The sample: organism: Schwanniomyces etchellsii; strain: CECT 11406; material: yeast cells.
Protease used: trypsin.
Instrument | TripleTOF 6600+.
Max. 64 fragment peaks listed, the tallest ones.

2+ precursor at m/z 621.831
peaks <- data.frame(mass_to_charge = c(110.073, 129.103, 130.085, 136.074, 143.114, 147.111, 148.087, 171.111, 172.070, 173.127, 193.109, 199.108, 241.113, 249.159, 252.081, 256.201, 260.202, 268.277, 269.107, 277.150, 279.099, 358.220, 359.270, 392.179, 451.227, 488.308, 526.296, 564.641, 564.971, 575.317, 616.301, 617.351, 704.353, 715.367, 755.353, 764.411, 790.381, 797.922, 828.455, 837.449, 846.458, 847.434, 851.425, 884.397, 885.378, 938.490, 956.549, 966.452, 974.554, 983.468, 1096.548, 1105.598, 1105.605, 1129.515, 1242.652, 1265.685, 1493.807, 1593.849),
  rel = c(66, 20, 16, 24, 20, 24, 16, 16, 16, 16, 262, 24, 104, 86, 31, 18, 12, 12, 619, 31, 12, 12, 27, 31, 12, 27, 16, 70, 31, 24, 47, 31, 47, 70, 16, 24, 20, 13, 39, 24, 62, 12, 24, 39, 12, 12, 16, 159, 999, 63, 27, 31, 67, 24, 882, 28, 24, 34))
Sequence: HMPIFEEVLK [99%]
Mods: none; Molecular formula: C58H91N13O15S; Theoretical neutral mass: 1241.6478 Da; Bonds covered: 8 of 9; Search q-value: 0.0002; Residues whose order the peaks leave open: P3-I4
Peak assignments:
imm H 110.073
y1-H2O 129.103
y1-NH3 130.085
y1 147.111
a2 241.113
b2 269.107
y3 359.270
y4 488.308
internal-PIFEE 616.301
y5 617.351
internal-PIFEEV 715.367
b6 755.353
y6 764.411
b7 884.397
y8-H2O 956.549
y8 974.554
b8 983.468
b9 1096.548
y9 1105.598
precursor 1242.652
Probably mixed in: LYDFETELGR, charge 2, m/z 621.80; its peaks: b3 392.179, y5 575.317, y6 704.353, y7 851.425, y8 966.452, y9 1129.515